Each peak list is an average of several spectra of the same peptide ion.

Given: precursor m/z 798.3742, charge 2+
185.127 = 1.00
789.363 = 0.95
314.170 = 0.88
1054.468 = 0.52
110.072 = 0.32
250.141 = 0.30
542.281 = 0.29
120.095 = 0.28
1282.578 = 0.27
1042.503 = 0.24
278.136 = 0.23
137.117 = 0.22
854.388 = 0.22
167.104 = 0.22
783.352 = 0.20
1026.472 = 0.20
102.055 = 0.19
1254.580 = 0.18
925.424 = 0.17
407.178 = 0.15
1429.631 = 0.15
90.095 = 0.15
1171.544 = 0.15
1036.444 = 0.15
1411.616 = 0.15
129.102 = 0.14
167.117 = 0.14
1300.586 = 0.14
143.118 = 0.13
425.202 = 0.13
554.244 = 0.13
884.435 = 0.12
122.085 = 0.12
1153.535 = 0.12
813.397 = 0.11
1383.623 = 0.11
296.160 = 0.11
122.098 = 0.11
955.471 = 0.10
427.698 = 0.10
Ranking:
1) R(+10)EEESAAAAEVEER(+10) (99%)
Modified residues: a heavy SILAC label on R1 and a heavy SILAC label on R14
Matched intensity: 74%
Protein's organism: Escherichia coli
Annotation: 185.127 is y1 | 314.170 is y2 | 542.281 is y4 | 813.397 is y7 | 884.435 is y8 | 955.471 is y9 | 1042.503 is y10 | 1171.544 is y11 | 1300.586 is y12 | 1429.631 is y13 | 296.160 is b2 | 425.202 is b3 | 554.244 is b4 | 783.352 is b7 | 854.388 is b8 | 427.698 is b8 2+ | 925.424 is b9 | 1054.468 is b10 | 1153.535 is b11 | 1282.578 is b12 | 1411.616 is b13 | 167.117 is y1-H2O | 1026.472 is a10 | 1254.580 is a12 | 1383.623 is a13 | 789.363 is precursor-H2O 2+ | 102.055 is immonium E

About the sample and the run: The sample was sourced from Escherichia coli. These are HCD spectra.